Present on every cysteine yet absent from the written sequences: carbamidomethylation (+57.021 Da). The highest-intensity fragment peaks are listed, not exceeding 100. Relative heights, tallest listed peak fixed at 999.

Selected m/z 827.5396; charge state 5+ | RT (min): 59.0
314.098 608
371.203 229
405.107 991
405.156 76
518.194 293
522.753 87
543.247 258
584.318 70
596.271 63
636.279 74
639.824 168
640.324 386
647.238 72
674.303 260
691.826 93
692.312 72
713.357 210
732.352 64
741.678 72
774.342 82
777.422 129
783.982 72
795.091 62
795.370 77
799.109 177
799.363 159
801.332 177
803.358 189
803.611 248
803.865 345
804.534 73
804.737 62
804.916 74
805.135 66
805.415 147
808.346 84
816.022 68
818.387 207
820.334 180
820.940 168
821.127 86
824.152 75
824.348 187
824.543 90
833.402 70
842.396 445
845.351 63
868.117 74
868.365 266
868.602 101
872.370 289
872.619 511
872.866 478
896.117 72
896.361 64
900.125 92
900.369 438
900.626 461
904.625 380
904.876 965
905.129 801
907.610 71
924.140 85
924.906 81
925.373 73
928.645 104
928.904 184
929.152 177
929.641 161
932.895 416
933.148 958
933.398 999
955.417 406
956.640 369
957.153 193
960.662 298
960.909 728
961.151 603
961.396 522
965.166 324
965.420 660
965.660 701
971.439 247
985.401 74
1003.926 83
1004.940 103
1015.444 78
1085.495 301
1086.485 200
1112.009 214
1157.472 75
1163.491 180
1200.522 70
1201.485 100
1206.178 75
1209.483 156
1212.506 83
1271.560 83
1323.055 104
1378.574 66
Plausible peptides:
  DCELENQEAHEQDGNDELKDSEEFGENEEENVHSK isolated at M+1: more likely than not, 75%
  DCELEN(+0.98)QEAHEQDGNDELKDSEEFGENEEENVHSK: less likely, 5%
  DCELENQEAHEQDGN(+0.98)DELKDSEEFGENEEENVHSK: less likely, 5%
Protein: SAFB-like transcription modulator (SLTM, Q9NWH9)
Protein's organism: Homo sapiens
Peaks accounted for for the leading candidate: y(3) at 371.203, b(3) at 405.107, b(4) at 518.194, y(9)++ at 543.247, y(5) at 584.318, y(11)++ at 636.279, b(5) at 647.238, y(6) at 713.357, y(13)++ at 774.342, y(7) at 842.396, y(8) at 971.439, y(17)++ at 1003.926, y(26)+++ at 1015.444, y(9) at 1085.495, y(11) at 1271.560

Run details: Species of origin: Homo sapiens. The sample: strain: U2OS; treatment: hydroxyurea; time: 2 h; extract: His10-SUMO-2 conjugate purification (denaturing). Enzyme: trypsin. The fragmentation method was HCD.